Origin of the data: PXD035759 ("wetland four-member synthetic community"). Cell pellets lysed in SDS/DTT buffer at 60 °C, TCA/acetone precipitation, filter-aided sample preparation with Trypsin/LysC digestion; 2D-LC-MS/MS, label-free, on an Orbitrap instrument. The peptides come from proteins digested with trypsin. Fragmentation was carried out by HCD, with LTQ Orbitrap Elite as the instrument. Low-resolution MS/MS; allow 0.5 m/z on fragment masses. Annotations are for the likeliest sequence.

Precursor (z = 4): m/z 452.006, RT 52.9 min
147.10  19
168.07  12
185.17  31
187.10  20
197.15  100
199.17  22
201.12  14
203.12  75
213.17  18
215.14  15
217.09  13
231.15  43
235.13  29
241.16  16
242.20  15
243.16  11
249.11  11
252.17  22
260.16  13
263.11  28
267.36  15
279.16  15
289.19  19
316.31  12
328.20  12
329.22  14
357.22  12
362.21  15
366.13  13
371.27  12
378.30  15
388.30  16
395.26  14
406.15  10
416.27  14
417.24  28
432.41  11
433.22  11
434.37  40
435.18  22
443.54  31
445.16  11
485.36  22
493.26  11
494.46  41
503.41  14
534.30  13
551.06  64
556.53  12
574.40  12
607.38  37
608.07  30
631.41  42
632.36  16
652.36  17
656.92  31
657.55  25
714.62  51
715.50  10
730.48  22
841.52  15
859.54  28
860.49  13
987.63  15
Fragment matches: y1 = 147.10, y2 = 260.16, y3 = 388.30, y4 = 503.41, y5 = 574.40, y6 = 631.41, y7 = 730.48, y8 = 859.54, y9 = 987.63, y9²⁺ = 494.46, y10²⁺ = 551.06, y11²⁺ = 607.38, y12²⁺ = 656.92, y13²⁺ = 714.62, b2 = 231.15, b3 = 378.30, b4 = 493.26, y3-NH3 = 371.27, b2-H2O = 213.17, a2 = 203.12, y4-H2O or y9-H2O²⁺ = 485.36, y6 13C = 632.36, y8 13C = 860.49
Sequence: TEFDVILKEVGADKIK
Match confidence: 99%
Not ruled out: nothing close
Mods: none | Monoisotopic mass: 1803.9982 Da | Cleavages seen: 14 of 15 | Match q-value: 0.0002 | Protein's organism: Ruminiclostridium cellulolyticum | Stretches of unproven order: T1-E2